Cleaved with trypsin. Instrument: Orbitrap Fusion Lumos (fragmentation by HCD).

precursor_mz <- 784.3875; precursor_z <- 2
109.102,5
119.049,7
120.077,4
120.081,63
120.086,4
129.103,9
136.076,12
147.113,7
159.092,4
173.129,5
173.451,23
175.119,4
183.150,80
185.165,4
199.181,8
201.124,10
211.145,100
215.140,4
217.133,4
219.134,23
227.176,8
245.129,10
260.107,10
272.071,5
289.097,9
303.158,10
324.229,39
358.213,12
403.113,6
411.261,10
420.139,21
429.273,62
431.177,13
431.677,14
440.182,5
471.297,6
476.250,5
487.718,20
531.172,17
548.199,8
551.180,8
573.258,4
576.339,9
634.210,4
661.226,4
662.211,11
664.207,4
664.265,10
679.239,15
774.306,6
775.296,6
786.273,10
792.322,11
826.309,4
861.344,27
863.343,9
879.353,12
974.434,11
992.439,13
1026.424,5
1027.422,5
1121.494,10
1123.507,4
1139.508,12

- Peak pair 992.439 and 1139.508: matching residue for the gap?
  The interval measures 147.069 and matches phenylalanine (F), residue mass 147.068.

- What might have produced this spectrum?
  {"QC(+57.02)MQMISLFPLLS": "99%"}

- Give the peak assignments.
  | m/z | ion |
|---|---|
| 219.134 | y2 |
| 429.273 | y4 |
| 576.339 | y5 |
| 289.097 | b2 |
| 420.139 | b3 |
| 548.199 | b4 |
| 679.239 | b5 |
| 792.322 | b6 |
| 879.353 | b7 |
| 992.439 | b8 |
| 1139.508 | b9 |
| 201.124 | y2-H2O |
| 411.261 | y4-H2O |
| 272.071 | b2-NH3 |
| 403.113 | b3-NH3 |
| 531.172 | b4-NH3 |
| 661.226 | b5-H2O |
| 662.211 | b5-NH3 |
| 774.306 | b6-H2O |
| 775.296 | b6-NH3 |
| 861.344 | b7-H2O |
| 974.434 | b8-H2O |
| 1121.494 | b9-H2O |
| 183.150 | internal PL-CO |
| 199.181 | internal LL-CO |
| 211.145 | internal PL |
| 217.133 | internal FP-CO |
| 227.176 | internal LL |
| 245.129 | internal FP |
| 260.107 | internal MQ |
| 324.229 | internal PLL |
| 358.213 | internal LFP |
| 471.297 | internal LFPL |
| 551.180 | internal C(+57.02)MQM |
| 120.081 | imm(F) |

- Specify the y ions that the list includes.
  y2, y4 and y5.

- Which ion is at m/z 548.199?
  The signal at m/z 548.199 is annotated b4: the first 4 residues (QCMQ), charge 1+.

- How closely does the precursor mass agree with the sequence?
  Calc. m/z 784.3877, error -0.2 ppm.

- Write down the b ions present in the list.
  b2, b3, b4, b5, b6, b7, b8 and b9.